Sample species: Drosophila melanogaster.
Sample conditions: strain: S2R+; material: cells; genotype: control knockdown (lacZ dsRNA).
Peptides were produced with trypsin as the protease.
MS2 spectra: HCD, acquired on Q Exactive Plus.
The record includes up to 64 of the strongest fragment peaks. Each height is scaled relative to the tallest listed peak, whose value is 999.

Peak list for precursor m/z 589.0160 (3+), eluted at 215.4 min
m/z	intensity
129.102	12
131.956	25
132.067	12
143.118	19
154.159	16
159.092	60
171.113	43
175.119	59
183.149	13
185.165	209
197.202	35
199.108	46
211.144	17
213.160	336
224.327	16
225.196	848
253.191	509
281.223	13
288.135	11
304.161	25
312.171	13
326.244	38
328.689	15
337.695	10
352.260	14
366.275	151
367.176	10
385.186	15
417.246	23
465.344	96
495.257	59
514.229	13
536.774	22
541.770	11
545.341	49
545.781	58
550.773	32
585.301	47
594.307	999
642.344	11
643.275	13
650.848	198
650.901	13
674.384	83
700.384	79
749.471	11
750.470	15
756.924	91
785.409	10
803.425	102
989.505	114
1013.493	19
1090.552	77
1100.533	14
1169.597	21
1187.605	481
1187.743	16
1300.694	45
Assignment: (+26)-LLIVIPTWEEKLER [probable]
Theoretical neutral mass: 1764.0186 Da
Bond coverage: 12 of 13
Measured neutral mass: 1764.026 Da
Residues the ladder does not order: L1-L2
Ion assignments:
imm W	159.092
internal-PT-CO	171.113
y1	175.119
internal-IP-CO	183.149
internal-IV-CO	185.165
internal-PT	199.108
internal-IP	211.144
internal-IV	213.160
a2	225.196
b2	253.191
internal-TW	288.135
y2	304.161
internal-LIV	326.244
y5-H2O(2+)	328.689
y5(2+)	337.695
b3	366.275
internal-PTW-H2O	367.176
internal-PTW	385.186
y3	417.246
b4	465.344
y7(2+)	495.257
internal-PTWE	514.229
y8-H2O(2+)	536.774
y4	545.341
y8(2+)	545.781
y9-H2O(2+)	585.301
y9(2+)	594.307
internal-PTWEE	643.275
y10(2+)	650.848
y5	674.384
y11(2+)	700.384
y12(2+)	756.924
y6-H2O	785.409
y6	803.425
y7	989.505
y8	1090.552
y9-H2O	1169.597
y9	1187.605
y10	1300.694